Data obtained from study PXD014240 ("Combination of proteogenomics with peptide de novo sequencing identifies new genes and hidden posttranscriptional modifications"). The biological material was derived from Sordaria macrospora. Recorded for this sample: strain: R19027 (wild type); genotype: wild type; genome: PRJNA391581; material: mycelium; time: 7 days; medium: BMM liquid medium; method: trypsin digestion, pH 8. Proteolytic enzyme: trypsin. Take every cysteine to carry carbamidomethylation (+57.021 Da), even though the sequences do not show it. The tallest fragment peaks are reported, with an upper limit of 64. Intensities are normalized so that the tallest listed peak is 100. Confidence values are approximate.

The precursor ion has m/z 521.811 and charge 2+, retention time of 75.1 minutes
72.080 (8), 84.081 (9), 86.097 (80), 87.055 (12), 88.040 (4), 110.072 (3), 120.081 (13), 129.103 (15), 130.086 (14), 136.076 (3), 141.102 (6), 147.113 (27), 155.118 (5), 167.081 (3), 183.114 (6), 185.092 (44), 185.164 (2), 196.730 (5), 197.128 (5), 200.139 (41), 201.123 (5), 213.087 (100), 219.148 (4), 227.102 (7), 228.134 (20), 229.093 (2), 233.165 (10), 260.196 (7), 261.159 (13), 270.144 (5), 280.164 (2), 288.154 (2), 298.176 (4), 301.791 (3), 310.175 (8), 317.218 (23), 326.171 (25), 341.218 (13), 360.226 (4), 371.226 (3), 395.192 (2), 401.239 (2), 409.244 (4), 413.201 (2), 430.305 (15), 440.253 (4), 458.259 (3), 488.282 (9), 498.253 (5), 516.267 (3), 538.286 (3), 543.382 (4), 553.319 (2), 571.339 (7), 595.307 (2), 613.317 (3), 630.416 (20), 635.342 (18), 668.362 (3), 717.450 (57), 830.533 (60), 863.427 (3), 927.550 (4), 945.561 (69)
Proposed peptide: PDLSSLLGIK - very strong
Mods: none; Elemental formula: C47H83N11O15; Theoretical neutral mass: 1041.6070 Da; Explained intensity: 71%; Cleavages seen: 9 of 9; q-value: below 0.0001; Organism: Sordaria macrospora; Residues the ladder does not order: none
Peak labels:
m/z 147.113: y1
m/z 260.196: y2
m/z 317.218: y3
m/z 430.305: y4
m/z 543.382: y5
m/z 630.416: y6
m/z 717.450: y7
m/z 830.533: y8
m/z 945.561: y9
m/z 213.087: b2
m/z 326.171: b3
m/z 413.201: b4
m/z 613.317: b6
m/z 129.103: y1-18
m/z 130.086: y1-17
m/z 927.550: y9-18
m/z 395.192: b4-18
m/z 595.307: b6-18
m/z 185.092: a2
m/z 298.176: a3
m/z 183.114: internal LS-18
m/z 201.123: internal LS
m/z 270.144: internal LSS-18
m/z 288.154: internal LSS
m/z 371.226: internal SLLG
m/z 401.239: internal LSSL
m/z 84.081: imm. K-17
m/z 86.097: imm. L/I
m/z 88.040: imm. D